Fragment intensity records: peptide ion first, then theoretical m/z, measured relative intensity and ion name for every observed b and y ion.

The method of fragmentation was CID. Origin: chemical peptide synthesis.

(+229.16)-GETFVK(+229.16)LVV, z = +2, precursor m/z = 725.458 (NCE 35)
• 287.192 — 1 "b1"
• 416.234 — 6 "b2"
• 517.282 — 3 "b3"
• 560.842 — 31 "b6^2+"
• 617.384 — 68 "b7^2+"
• 664.350 — 6 "b4"
• 666.918 — 100 "b8^2+"
• 687.497 — 7 "y4"
• 763.419 — 5 "b5"
• 786.565 — 4 "y5"
• 933.633 — 4 "y6"
• 1034.681 — 7 "y7"
• 1163.724 — 2 "y8"

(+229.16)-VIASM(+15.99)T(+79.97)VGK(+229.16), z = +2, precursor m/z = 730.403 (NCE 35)
• 329.239 — 33 "b1"
• 376.276 — 30 "y1"
• 430.711 — 1 "y5^2+"
• 433.297 — 66 "y2"
• 442.323 — 36 "b2"
• 474.227 — 2 "y6^2+"
• 509.746 — 1 "y7^2+"
• 513.360 — 34 "b3"
• 532.366 — 100 "y3"
• 566.288 — 2 "y8^2+"
• 600.392 — 18 "b4"
• 713.380 — 11 "y4"
• 747.427 — 10 "b5"
• 860.415 — 3 "y5"
• 928.441 — 5 "b6"
• 947.447 — 16 "y6"
• 1018.484 — 17 "y7"
• 1027.510 — 2 "b7"
• 1084.531 — 9 "b8"
• 1131.568 — 16 "y8"

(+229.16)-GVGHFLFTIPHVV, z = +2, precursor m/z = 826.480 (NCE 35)
• 354.214 — 3 "y3"
• 386.260 — 2 "b2"
• 406.737 — 1 "y7^2+"
• 420.750 — 3 "b6^2+"
• 443.282 — 2 "b3"
• 451.266 — 40 "y4"
• 494.284 — 5 "b7^2+"
• 536.813 — 1 "y9^2+"
• 544.808 — 5 "b8^2+"
• 564.350 — 2 "y5"
• 580.340 — 5 "b4"
• 601.350 — 4 "b9^2+"
• 649.877 — 4 "b10^2+"
• 665.398 — 3 "y6"
• 683.388 — 2 "y12^2+"
• 718.406 — 83 "b11^2+"
• 727.409 — 12 "b5"
• 767.940 — 69 "b12^2+"
• 812.466 — 4 "y7"
• 840.493 — 7 "b6"
• 925.551 — 2 "y8"
• 987.561 — 13 "b7"
• 1072.619 — 2 "y9"
• 1088.609 — 14 "b8"
• 1201.693 — 100 "b9"
• 1266.699 — 1 "y11"

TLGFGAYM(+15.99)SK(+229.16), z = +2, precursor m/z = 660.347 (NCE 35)
• 215.139 — 3 "b2"
• 272.160 — 5 "b3"
• 376.276 — 25 "y1"
• 419.229 — 4 "b4"
• 422.725 — 1 "y5^2+"
• 451.236 — 7 "y6^2+"
• 463.308 — 25 "y2"
• 476.250 — 2 "b5"
• 524.770 — 17 "y7^2+"
• 547.287 — 11 "b6"
• 553.281 — 100 "y8^2+"
• 609.823 — 3 "y9^2+"
• 610.343 — 52 "y3"
• 710.351 — 7 "b7"
• 773.406 — 42 "y4"
• 844.444 — 11 "y5"
• 857.386 — 8 "b8"
• 901.465 — 39 "y6"
• 944.418 — 6 "b9"
• 1048.533 — 2 "y7"
• 1105.555 — 8 "y8"

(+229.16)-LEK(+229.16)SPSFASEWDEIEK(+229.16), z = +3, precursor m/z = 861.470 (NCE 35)
• 343.254 — 4 "b1"
• 376.276 — 16 "y1"
• 415.281 — 3 "b3^2+"
• 458.797 — 9 "b4^2+"
• 472.297 — 4 "b2"
• 505.318 — 24 "y2"
• 550.839 — 13 "b6^2+"
• 618.402 — 24 "y3"
• 624.374 — 23 "b7^2+"
• 659.892 — 34 "b8^2+"
• 703.408 — 24 "b9^2+"
• 747.445 — 40 "y4"
• 767.930 — 76 "b10^2+"
• 829.555 — 13 "b3"
• 833.912 — 8 "y12^2+"
• 916.587 — 5 "b4"
• 918.483 — 100 "b12^2+"
• 983.004 — 54 "b13^2+"
• 1039.546 — 28 "b14^2+"
• 1048.551 — 28 "y6"
• 1056.057 — 9 "y14^2+"
• 1100.672 — 2 "b6"
• 1104.067 — 23 "b15^2+"
• 1120.578 — 7 "y15^2+"
• 1177.594 — 14 "y7"
• 1247.740 — 3 "b7"
• 1264.626 — 12 "y8"
• 1318.777 — 3 "b8"
• 1335.663 — 5 "y9"
• 1405.809 — 2 "b9"
• 1482.731 — 1 "y10"
• 1534.852 — 3 "b10"
• 1666.816 — 3 "y12"
• 1835.958 — 1 "b12"

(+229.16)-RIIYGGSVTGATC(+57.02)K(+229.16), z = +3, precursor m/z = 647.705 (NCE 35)
• 250.181 — 1 "b2^2+"
• 268.657 — 7 "y2^2+"
• 306.723 — 2 "b3^2+"
• 319.181 — 12 "y3^2+"
• 354.699 — 3 "y4^2+"
• 376.276 — 38 "y1"
• 386.271 — 2 "b1"
• 388.255 — 3 "b4^2+"
• 416.766 — 3 "b5^2+"
• 433.734 — 7 "y6^2+"
• 445.276 — 7 "b6^2+"
• 483.268 — 1 "y7^2+"
• 488.793 — 45 "b7^2+"
• 499.355 — 2 "b2"
• 536.306 — 71 "y2"
• 538.327 — 45 "b8^2+"
• 583.805 — 2 "y10^2+"
• 588.851 — 83 "b9^2+"
• 612.439 — 7 "b3"
• 617.361 — 100 "b10^2+"
• 637.354 — 64 "y3"
• 652.880 — 18 "b11^2+"
• 665.337 — 2 "y11^2+"
• 703.404 — 46 "b12^2+"
• 708.391 — 27 "y4"
• 765.413 — 70 "y5"
• 775.503 — 6 "b4"
• 778.421 — 1 "y13^2+"
• 783.419 — 13 "b13^2+"
• 832.524 — 3 "b5"
• 866.460 — 52 "y6"
• 889.546 — 4 "b6"
• 965.529 — 3 "y7"
• 976.578 — 18 "b7"
• 1075.646 — 19 "b8"
• 1166.604 — 1 "y10"
• 1176.694 — 7 "b9"
• 1233.715 — 5 "b10"
• 1304.752 — 4 "b11"

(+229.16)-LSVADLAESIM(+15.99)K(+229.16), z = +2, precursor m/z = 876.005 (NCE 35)
• 343.254 — 11 "b1"
• 376.276 — 10 "y1"
• 430.286 — 14 "b2"
• 523.311 — 6 "y2"
• 529.355 — 17 "b3"
• 600.392 — 15 "b4"
• 636.395 — 4 "y3"
• 715.419 — 100 "b5"
• 723.427 — 18 "y4"
• 828.503 — 27 "b6"
• 852.470 — 15 "y5"
• 899.540 — 23 "b7"
• 923.507 — 18 "y6"
• 1028.583 — 32 "b8"
• 1036.591 — 48 "y7"
• 1115.615 — 11 "b9"
• 1151.618 — 13 "y8"
• 1222.655 — 16 "y9"
• 1228.699 — 7 "b10"
• 1321.724 — 5 "y10"
• 1375.734 — 6 "b11"
• 1408.755 — 14 "y11"